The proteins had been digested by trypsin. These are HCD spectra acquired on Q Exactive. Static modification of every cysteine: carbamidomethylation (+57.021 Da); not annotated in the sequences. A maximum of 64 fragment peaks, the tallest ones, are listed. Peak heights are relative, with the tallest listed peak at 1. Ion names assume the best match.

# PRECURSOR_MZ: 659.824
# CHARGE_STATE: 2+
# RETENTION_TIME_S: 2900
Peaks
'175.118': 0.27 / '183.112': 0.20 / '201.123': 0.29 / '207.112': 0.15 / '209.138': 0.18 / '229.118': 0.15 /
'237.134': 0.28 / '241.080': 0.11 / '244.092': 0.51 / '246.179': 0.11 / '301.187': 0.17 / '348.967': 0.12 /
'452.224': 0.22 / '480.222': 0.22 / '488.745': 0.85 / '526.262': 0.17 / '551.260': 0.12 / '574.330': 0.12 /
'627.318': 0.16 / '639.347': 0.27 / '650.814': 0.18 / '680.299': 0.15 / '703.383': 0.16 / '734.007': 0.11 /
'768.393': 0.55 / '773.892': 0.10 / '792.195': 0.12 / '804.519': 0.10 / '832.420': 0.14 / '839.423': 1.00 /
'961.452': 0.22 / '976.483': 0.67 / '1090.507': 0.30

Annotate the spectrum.
175.118 is y1, 526.262 is y4, 639.347 is y5, 768.393 is y6, 839.423 is y7, 976.483 is y8, 488.745 is y8(2+), 244.092 is b3, 480.222 is b5, 551.260 is b6, 680.299 is b7, 452.224 is a5, 650.814 is parent-H2O(2+), 183.112 is internal IS-H2O, 201.123 is internal IS, 209.138 is internal VH-CO, 229.118 is internal EV, 237.134 is internal VH

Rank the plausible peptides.
GGEVHAEISYTR
ID confidence: almost certain
Other contenders: none close

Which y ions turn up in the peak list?
y1, y4, y5, y6, y7 and y8.

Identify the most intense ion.
The ion observed at m/z 839.423 is y7. It represents the last 7 residues (AEISYTR), charge 1+.

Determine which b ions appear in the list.
b3, b5, b6 and b7.